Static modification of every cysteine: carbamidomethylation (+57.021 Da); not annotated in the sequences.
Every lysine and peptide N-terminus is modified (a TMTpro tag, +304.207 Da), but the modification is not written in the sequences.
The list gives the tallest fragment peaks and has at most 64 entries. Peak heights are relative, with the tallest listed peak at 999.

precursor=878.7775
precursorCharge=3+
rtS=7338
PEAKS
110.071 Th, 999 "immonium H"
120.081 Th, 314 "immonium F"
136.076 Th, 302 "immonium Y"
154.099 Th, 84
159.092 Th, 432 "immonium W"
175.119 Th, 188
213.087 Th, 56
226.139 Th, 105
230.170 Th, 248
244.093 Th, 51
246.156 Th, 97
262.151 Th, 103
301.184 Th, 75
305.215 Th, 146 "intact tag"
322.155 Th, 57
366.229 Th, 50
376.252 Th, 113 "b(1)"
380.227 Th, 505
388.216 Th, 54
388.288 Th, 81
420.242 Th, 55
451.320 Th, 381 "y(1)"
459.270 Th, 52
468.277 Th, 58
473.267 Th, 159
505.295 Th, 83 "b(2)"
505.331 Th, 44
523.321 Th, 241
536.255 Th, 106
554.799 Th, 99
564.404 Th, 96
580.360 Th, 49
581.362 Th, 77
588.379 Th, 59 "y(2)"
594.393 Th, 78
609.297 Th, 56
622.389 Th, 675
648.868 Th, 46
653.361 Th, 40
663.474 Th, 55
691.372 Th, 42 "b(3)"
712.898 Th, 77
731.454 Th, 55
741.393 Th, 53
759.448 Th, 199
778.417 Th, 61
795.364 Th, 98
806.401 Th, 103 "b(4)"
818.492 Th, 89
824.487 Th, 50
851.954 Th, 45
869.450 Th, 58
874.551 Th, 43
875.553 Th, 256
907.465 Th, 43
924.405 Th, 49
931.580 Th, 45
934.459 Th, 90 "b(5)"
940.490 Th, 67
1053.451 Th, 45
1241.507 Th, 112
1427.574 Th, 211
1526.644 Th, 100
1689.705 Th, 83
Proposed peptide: AEWDQVTVYLFCDDHK, 90%
Modified residues: only the fixed ones
Intensity explained: 35%
Bond coverage: 7 of 15
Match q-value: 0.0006
Precursor neutral mass: 2633.311 Da
Stretches of unproven order: V6-D14

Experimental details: In terms of species, the sample is from Homo sapiens. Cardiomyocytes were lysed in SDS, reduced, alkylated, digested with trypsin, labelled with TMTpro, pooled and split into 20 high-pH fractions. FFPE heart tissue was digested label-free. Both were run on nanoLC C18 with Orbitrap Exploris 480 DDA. Digest: trypsin. Instrument: Orbitrap Exploris 480; fragmentation: HCD.